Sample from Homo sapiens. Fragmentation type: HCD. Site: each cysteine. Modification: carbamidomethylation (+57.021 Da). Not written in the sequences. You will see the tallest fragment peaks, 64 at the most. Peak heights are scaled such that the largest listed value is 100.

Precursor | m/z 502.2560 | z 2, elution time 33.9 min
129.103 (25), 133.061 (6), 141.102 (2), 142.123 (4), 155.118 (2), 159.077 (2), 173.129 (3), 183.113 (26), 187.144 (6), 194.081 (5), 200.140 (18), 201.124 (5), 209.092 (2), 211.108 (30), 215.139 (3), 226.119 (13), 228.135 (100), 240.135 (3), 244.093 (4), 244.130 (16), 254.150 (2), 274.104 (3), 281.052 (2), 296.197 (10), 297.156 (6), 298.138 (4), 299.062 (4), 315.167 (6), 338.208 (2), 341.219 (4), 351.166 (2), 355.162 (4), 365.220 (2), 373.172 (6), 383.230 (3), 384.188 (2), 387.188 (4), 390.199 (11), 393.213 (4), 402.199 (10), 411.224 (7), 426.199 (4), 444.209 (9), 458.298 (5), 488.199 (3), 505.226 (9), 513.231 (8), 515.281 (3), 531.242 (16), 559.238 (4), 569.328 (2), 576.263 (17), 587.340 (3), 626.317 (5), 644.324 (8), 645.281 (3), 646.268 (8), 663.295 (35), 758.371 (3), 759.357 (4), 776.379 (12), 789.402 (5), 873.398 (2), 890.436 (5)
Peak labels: [(133.061, "y1"), (390.199, "y3"), (505.226, "y4"), (576.263, "y5"), (663.295, "y6"), (776.379, "y7"), (228.135, "b2"), (341.219, "b3"), (244.093, "y2-H2O"), (373.172, "y3-NH3"), (488.199, "y4-NH3"), (559.238, "y5-NH3"), (645.281, "y6-H2O"), (646.268, "y6-NH3"), (758.371, "y7-H2O"), (759.357, "y7-NH3"), (873.398, "y8-NH3"), (211.108, "b2-NH3"), (411.224, "b4-NH3"), (200.140, "a2"), (159.077, "internal SA"), (173.129, "internal IS-CO"), (183.113, "internal IS-H2O"), (201.124, "internal IS"), (244.130, "internal DK"), (274.104, "internal SAD"), (297.156, "internal NIS-H2O"), (315.167, "internal NIS"), (387.188, "internal ISAD"), (402.199, "internal SADK"), (444.209, "internal ADKE")]
Possible peptides:
  LNISADKEN (confidence 0.99)
PTMs: none; Precursor error: -0.7 ppm; Explained intensity: 69%; Species: Homo sapiens; Neutral mass: 1002.497 Da; Order taken from the database: L1-N2, K7-E8